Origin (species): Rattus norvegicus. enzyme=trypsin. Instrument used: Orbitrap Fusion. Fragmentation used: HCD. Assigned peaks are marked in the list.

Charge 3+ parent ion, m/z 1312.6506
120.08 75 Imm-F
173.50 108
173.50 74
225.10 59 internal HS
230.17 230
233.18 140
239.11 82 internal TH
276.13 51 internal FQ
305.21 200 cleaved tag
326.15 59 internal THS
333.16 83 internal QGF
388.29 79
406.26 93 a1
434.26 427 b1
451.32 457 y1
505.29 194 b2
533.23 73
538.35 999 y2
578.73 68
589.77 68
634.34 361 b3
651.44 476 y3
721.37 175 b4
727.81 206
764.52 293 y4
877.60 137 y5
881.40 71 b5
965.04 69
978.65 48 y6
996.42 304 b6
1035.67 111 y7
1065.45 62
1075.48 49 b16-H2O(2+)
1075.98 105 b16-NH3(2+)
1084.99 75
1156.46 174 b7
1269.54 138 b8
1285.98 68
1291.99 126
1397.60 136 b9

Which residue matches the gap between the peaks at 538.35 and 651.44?
Observed 113.09, residue mass 113.08, matched to leucine or isoleucine (L/I).

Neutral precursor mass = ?
The expression (m/z − 1.00728) × 3 evaluates to 3934.930 Da.

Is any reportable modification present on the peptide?
Yes, specifically a TMTpro tag on the N-terminus, carbamidomethylation on C5, carbamidomethylation on C7, oxidation on M25 and a TMTpro tag on K32.

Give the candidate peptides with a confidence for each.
{"[TMTpro]-EAESC[Carbamidomethyl]DC[Carbamidomethyl]LQGFQLTHSLGGGTGSGM[Oxidation]GTLLISK[TMTpro]": "99%"}

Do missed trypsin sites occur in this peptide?
None present.

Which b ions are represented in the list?
b1, b2, b3, b4, b5, b6, b7, b8 and b9.

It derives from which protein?
Tubulin beta-4B chain (Tubb4b, Q6P9T8), residues 123 to 154; the same sequence is also encoded elsewhere (other genes: 3).

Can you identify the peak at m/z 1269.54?
The m/z 1269.54 peak is b8, meaning the first 8 residues (EAESCDCL), charge 1+.